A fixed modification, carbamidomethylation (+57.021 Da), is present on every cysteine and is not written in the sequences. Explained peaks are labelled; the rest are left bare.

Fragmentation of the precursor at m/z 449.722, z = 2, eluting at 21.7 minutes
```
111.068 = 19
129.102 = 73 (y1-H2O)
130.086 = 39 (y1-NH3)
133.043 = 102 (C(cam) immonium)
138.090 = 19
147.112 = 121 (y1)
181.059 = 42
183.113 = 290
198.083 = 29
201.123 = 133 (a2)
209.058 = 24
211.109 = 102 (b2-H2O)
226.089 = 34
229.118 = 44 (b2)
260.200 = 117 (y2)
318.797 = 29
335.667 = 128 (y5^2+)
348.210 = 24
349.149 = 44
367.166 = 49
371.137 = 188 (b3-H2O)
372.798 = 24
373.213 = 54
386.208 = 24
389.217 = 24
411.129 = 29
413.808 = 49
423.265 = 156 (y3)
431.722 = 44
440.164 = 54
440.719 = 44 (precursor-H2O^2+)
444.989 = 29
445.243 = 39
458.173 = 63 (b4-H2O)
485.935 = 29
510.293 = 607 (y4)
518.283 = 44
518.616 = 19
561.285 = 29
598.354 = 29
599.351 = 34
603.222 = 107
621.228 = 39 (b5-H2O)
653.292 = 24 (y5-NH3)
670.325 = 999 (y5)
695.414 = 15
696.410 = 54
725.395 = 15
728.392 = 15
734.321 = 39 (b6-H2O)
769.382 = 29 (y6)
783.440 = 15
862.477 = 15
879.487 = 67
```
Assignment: EVCSYLK [confident, 99%]
Modifications: only the fixed ones | Calculated mass: 897.4266 Da | Backbone bonds with an ion: 6 of 6 | Source protein: Elongation factor 1-alpha (CEY00_Acc01971, A0A2R6RXU7) | Position in protein: 173-179 | Species: Actinidia chinensis | Neutral mass: 897.429 Da | Residues whose order the peaks leave open: none

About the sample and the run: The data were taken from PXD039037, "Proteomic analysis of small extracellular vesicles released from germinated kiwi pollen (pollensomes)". The sample was sourced from Actinidia chinensis. Recorded for this sample: material: extracellular vesicles from pollen; treatment: germinated pollen; medium: germination medium (10% sucrose, boric acid, calcium nitrate). Protease used: trypsin. The instrument used was TripleTOF 6600.